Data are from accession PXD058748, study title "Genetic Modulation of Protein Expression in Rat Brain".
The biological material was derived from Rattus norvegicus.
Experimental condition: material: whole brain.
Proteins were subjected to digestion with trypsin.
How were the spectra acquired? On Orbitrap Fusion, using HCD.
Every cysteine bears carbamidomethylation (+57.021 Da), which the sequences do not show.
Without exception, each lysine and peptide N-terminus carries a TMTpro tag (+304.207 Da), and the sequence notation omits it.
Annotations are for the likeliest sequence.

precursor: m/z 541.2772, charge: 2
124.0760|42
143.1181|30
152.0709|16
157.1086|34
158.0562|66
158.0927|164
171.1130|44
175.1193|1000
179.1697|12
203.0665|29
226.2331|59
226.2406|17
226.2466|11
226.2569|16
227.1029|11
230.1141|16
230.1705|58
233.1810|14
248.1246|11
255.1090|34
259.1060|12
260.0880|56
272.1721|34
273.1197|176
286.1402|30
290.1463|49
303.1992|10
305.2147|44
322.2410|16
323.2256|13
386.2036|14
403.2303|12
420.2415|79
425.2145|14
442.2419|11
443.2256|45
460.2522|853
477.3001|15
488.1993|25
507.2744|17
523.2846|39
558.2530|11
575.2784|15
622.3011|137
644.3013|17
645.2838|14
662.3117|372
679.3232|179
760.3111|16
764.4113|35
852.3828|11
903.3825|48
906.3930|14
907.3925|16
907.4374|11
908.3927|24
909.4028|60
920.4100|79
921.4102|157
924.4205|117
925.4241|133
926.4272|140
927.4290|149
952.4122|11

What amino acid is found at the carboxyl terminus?
It is arginine (R).

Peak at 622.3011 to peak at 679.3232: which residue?
It works out to 57.0221, which fits glycine (G) (residue mass 57.0215).

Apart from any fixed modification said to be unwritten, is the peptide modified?
No, there is none to report.

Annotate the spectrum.
143.1181 [internal-GL-CO], 157.1086 [y1-H2O], 158.0927 [y1-NH3], 171.1130 [internal-GL], 175.1193 [y1], 203.0665 [internal-SD], 260.0880 [internal-SDG], 273.1197 [y2-NH3], 286.1402 [internal-DGL], 290.1463 [y2], 305.2147 [intact tag], 386.2036 [y3-NH3], 403.2303 [y3], 420.2415 [b1], 442.2419 [y4-H2O], 443.2256 [y4-NH3], 460.2522 [y4], 507.2744 [b2], 558.2530 [y5-NH3], 575.2784 [y5], 622.3011 [b3], 644.3013 [y6-H2O], 645.2838 [y6-NH3], 662.3117 [y6], 679.3232 [b4], 907.4374 [b6]

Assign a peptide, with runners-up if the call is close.
1) DSDGLDR [99%]

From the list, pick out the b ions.
b1, b2, b3, b4 and b6.